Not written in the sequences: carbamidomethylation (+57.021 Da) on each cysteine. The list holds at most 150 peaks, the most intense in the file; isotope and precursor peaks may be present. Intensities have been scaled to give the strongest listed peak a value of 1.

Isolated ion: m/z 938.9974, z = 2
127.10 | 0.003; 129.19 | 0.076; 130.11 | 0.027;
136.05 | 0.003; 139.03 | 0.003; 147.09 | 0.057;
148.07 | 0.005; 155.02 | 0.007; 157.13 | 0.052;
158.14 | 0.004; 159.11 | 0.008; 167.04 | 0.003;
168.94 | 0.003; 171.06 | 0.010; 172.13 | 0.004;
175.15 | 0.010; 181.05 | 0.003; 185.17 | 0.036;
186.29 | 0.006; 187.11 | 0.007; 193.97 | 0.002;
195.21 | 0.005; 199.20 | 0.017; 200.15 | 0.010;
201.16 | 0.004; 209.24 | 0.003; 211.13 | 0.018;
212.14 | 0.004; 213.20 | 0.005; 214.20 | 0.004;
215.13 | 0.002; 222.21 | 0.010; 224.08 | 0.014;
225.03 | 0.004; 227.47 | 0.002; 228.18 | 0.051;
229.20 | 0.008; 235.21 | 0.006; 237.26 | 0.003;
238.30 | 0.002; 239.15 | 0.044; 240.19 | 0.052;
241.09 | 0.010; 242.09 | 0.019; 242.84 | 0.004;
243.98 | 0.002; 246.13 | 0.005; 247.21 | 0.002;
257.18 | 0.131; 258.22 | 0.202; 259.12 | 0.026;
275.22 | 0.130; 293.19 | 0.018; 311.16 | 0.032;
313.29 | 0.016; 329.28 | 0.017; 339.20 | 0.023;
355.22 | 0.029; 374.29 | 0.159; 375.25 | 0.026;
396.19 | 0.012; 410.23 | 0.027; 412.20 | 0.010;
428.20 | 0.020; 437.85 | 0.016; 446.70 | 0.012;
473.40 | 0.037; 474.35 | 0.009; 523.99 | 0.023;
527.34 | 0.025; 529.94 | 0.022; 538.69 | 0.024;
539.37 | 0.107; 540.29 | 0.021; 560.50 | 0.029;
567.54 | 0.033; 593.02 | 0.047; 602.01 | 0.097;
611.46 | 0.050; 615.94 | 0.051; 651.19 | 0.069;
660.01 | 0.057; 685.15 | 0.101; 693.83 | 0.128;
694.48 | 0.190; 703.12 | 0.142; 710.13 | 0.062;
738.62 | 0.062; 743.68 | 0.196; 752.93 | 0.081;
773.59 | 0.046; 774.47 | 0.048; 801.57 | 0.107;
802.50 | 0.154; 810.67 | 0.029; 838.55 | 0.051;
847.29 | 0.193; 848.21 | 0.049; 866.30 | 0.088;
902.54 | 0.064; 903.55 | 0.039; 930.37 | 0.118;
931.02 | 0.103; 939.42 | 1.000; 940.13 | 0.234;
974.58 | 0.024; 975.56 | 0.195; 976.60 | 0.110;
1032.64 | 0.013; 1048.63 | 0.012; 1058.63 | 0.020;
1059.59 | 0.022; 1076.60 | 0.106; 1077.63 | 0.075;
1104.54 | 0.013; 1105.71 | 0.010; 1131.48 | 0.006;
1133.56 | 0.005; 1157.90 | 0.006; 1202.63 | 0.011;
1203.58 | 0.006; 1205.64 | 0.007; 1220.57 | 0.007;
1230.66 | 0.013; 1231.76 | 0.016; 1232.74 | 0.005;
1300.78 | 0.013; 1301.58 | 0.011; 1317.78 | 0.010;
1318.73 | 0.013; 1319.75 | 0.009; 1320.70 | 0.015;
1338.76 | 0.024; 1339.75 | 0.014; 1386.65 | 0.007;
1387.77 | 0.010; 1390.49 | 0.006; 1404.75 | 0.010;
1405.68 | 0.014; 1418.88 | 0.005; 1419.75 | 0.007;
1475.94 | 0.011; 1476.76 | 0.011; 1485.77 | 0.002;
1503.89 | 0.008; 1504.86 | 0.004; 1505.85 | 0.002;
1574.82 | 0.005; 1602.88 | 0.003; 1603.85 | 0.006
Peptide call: IAPTRPHSDTPGSSVVQK (prob. 99%)
Mods: none | Chemical formula: C80H133N25O27 | Intensity explained: 40% | Bonds covered: 11 of 17 | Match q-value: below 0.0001 | Measured neutral mass: 1875.980 Da | Order taken from the database: I1-A2, P3-R5, P6-H7, S8-D9, P11-G12
Assigned peaks: 147.09 is y1 +K, 275.22 is y2 +Q, 374.29 is y3 +V, 473.40 is y4 +V, 560.50 is y5 +S, 801.57 is y8 +PGS, 902.54 is y9 +T, 1104.54 is y11 +SD, 1338.76 is y13 +PH, 847.29 is y16(2+) +PTR, 185.17 is b2 +IA, 539.37 is b5 +PTR, 773.59 is b7 +PH, 975.56 is b9 +SD, 1076.60 is b10 +T, 1230.66 is b12 +PG, 615.94 is b12(2+), 1317.78 is b13 +S, 1404.75 is b14 +S, 703.12 is b14(2+), 1503.89 is b15 +V, 1602.88 is b16 +V, 129.19 is y1-18, 257.18 is y2-18, 258.22 is y2-17, 1320.70 is y13-18, 1058.63 is b10-18, 1059.59 is b10-17, 1300.78 is b13-17, 1386.65 is b14-18, 1387.77 is b14-17, 1485.77 is b15-18, 157.13 is a2, 355.22 is a4, 1048.63 is a10, 1202.63 is a12, 930.37 is parent-18(2+), 375.25 is y3 13C, 474.35 is y4 13C, 540.29 is b5 13C, 903.55 is y9 13C, 976.60 is b9 13C, 1077.63 is b10 13C, 1105.71 is y11 13C, 1339.75 is y13 13C, 1504.86 is b15 13C

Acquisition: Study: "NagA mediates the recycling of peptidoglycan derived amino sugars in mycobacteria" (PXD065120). Taxon: Mycolicibacterium smegmatis. Experimental condition: material: whole cells; medium: Middlebrook 7H9; time: mid-exponential phase (OD600 0.8); genotype: wild type. The digesting enzyme was trypsin. Spectrometer: Orbitrap Fusion. Fragment masses are of low resolution, good to about 0.5 m/z.